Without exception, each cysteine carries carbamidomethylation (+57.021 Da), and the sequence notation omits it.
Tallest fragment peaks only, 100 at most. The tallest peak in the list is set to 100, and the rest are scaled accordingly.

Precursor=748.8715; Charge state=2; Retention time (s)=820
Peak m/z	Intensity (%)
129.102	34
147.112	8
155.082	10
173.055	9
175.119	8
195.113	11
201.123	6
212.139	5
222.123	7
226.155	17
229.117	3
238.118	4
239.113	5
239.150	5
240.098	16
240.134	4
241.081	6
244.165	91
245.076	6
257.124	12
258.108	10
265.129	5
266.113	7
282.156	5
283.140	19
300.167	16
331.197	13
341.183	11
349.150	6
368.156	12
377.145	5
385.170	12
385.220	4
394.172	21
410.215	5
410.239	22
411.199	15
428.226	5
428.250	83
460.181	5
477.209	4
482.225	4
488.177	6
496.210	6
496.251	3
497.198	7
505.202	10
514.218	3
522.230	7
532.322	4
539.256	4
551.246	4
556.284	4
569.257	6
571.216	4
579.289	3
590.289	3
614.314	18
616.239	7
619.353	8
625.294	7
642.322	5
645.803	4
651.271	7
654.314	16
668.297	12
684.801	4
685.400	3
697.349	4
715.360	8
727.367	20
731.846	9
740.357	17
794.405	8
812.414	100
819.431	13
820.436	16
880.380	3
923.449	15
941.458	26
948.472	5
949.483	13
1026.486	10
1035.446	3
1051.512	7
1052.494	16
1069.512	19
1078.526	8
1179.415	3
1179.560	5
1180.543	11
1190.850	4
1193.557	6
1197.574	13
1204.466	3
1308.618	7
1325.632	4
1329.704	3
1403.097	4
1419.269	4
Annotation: y1 +K = 147.112; y2 +P = 244.165; y3 +S = 331.197; y4 +P = 428.250; y6 +GE = 614.314; y7 +T = 715.360; y8 +P = 812.414; y9 +E = 941.458; y11 +QQ = 1197.574; y12 +Q = 1325.632; b2 +(+43.01)-KQ = 300.167; b3 +Q = 428.226; b4 +Q = 556.284; y1-H2O = 129.102; y2-H2O = 226.155; y4-H2O = 410.239; y7-H2O = 697.349; y8-H2O = 794.405; y9-H2O = 923.449; y10-H2O = 1051.512; y10-NH3 = 1052.494; y11-H2O = 1179.560; y11-NH3 = 1180.543; y11-H2O++ = 590.289; y12-NH3 = 1308.618; y12-H2O++ = 654.314; b2-H2O = 282.156; b2-NH3 = 283.140; b3-H2O = 410.215; b3-NH3 = 411.199; b4-NH3 = 539.256; b5-NH3 = 668.297; p-NH3++ = 740.357; internal-QE-H2O = 240.098; internal-QQ = 257.124; internal-QE = 258.108; internal-EPTG = 385.170; internal-PTGEP = 482.225; internal-PTGEPS = 569.257
Candidates, best first:
1. (+43.01)-KQQQEPTGEPSPK (confidence 95%)
PTMs: carbamylation on the N-terminus
Chemical formula: C62H101N19O24
Precursor error: +1.2 ppm
Intensity explained: 62%
Source protein: High mobility group protein HMGI-C (HMGA2, P52926)
Protein positions: 34-46
Organism: Homo sapiens
Precursor neutral mass: 1495.728 Da
Order not fixed by the main ion series: G8-E9

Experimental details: Species of origin: Homo sapiens. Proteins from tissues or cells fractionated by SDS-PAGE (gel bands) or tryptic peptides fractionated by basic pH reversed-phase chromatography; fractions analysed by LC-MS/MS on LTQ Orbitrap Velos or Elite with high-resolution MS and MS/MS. Sample details: clinical group: histologically normal; time: fetal; material: ovary; extract: basic reversed-phase peptide fractionation; method: basic reversed-phase fractionation, LTQ Orbitrap Elite; fraction: 13. The digest was prepared with trypsin. Frag. method: HCD.